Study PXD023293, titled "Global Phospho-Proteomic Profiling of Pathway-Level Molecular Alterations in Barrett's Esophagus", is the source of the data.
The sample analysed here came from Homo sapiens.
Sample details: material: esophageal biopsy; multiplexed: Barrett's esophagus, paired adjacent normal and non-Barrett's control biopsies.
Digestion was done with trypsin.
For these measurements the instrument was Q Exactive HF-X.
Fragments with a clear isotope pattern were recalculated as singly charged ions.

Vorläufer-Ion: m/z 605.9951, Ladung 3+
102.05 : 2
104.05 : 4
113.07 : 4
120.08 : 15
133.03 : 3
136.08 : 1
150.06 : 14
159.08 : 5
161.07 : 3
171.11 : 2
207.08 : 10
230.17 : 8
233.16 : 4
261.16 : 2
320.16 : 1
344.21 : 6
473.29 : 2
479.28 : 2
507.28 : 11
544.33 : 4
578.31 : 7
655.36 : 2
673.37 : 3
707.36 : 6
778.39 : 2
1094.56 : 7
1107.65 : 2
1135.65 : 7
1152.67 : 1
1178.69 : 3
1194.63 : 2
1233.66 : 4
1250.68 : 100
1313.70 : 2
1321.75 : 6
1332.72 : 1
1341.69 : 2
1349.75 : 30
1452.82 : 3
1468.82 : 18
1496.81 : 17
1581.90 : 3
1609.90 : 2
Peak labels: 102.05 E immonium, 104.05 M immonium, 120.08 F immonium, 136.08 Y immonium, 150.06 y(1), 171.11 internal LG, 207.08 y(2), 230.17 tag ion, 233.16 internal FL-CO, 261.16 internal FL, 320.16 y(3), 344.21 b(1), 473.29 internal K(tmt)D, 479.28 a(2), 507.28 b(2), 544.33 internal AK(tmt)D, 578.31 b(3), 655.36 y(10)^2, 673.37 internal EAK(tmt)D, 707.36 b(4), 778.39 b(5), 1107.65 a(6), 1135.65 b(6), 1250.68 b(7), 1321.75 a(8), 1332.72 b(8)-NH3, 1349.75 b(8), 1468.82 a(9), 1496.81 b(9), 1581.90 a(10), 1609.90 b(10)
Plausible peptides:
1. (tmt)-NYAEAK(tmt)DVFLGM | almost certain, 99%
PTMs: a TMT 6/10/11-plex tag on the N-terminus and a TMT 6/10/11-plex tag on K6 | Cleavages seen: 11 of 11 | Source protein: Albumin (ALB, P02768) | Taxon: Homo sapiens | Measured neutral mass: 1814.963 Da | Cleavage: one end was not made by the enzyme | Order taken from the database: none